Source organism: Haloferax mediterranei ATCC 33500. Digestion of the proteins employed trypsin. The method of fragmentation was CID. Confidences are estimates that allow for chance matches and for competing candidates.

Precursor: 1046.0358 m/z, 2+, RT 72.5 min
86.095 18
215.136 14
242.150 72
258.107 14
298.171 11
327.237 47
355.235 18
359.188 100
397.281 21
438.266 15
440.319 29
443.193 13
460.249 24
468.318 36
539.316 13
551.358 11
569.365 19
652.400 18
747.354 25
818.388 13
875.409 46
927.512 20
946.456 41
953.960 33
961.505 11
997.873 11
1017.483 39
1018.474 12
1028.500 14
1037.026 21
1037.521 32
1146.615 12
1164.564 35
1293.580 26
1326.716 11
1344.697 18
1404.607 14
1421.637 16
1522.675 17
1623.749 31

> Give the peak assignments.
  86.095 imm(L/I)
  242.150 b3
  258.107 internal QE
  327.237 a4
  355.235 b4
  359.188 y3
  440.319 a5
  460.249 y4
  468.318 b5
  551.358 b6-H2O
  569.365 b6
  652.400 b7-H2O
  747.354 y7
  818.388 y8
  875.409 y9
  927.512 b9
  946.456 y10
  953.960 y19++
  1017.483 y11
  1037.026 prec-H2O++
  1037.521 prec-NH3++
  1164.564 y12
  1293.580 y13
  1326.716 b14-H2O
  1344.697 b14
  1404.607 y14-NH3
  1421.637 y14
  1522.675 y15
  1623.749 y16

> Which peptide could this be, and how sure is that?
LAGLLTTQEFAAGAGETTPDK 0.99